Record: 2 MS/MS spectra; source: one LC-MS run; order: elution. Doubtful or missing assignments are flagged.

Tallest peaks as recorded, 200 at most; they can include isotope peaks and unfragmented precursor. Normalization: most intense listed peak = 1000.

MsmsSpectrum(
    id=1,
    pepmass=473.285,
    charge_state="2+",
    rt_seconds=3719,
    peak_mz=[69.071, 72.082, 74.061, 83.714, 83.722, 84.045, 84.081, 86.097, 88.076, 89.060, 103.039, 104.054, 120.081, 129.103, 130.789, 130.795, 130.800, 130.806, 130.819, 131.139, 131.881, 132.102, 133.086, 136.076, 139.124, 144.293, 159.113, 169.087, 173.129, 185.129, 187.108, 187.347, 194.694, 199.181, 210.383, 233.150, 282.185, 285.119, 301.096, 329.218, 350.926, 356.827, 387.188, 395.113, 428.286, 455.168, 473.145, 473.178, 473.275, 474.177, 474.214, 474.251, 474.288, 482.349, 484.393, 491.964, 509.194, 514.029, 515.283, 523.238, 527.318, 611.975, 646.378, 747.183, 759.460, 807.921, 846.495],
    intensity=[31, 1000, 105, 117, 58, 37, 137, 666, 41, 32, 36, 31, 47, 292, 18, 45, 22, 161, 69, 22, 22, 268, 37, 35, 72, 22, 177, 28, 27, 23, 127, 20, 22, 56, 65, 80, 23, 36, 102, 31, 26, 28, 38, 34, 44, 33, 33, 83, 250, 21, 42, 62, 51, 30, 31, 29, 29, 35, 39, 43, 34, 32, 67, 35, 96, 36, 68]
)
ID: VSLKVGETI [95%]
Formula: C42H76N10O14 | Matched intensity: 53% | Species: Homo sapiens | Order not fixed by the main ion series: V5-E7
Explained peaks: 72.082 imm(V) | 74.061 imm(T) | 84.045 imm(E-H2O) | 84.081 imm(K-NH3) | 86.097 imm(L/I) | 132.102 y1 | 159.113 a2 | 187.108 b2 | 233.150 y2 | 282.185 b3-H2O | 329.218 int SLK | 387.188 int VGET | 428.286 b4 | 646.378 y6 | 759.460 y7 | 846.495 y8

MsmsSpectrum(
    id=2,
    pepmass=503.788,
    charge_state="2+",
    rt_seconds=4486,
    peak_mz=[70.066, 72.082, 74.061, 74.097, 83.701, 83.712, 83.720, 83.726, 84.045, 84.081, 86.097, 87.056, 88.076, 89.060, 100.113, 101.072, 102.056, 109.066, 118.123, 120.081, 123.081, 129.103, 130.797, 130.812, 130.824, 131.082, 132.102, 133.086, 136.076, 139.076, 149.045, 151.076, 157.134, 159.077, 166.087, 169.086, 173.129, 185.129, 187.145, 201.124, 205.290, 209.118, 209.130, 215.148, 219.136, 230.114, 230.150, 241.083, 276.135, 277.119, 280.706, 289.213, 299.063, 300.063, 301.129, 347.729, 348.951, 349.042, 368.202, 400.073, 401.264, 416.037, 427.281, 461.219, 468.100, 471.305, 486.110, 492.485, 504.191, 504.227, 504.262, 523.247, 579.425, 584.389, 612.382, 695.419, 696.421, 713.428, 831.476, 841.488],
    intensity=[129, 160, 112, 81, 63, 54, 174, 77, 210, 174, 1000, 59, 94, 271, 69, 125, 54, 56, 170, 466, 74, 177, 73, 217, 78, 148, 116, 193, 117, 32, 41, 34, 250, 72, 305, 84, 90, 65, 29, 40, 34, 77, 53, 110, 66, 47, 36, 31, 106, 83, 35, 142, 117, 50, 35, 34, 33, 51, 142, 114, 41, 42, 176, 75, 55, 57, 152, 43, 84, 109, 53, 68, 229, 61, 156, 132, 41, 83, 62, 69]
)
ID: GTALRITQF [75%]
Explained peaks: 74.061 imm(T) | 84.045 imm(Q-NH3) | 86.097 imm(L/I) | 101.072 imm(Q) | 120.081 imm(F) | 131.082 a2 | 159.077 b2 | 166.087 y1 | 230.114 b3 | 276.135 y2-H2O | 277.119 y2-NH3 | 584.389 a6 | 612.382 b6 | 695.419 b7-H2O | 696.421 b7-H2O iso1 | 713.428 b7 | 831.476 y7-NH3 | 841.488 b8

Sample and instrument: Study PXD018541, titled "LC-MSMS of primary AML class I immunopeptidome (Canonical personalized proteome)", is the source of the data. The sample was prepared from Homo sapiens. No protease step here; the peptides were measured undigested. Spectrometer: Q Exactive HF.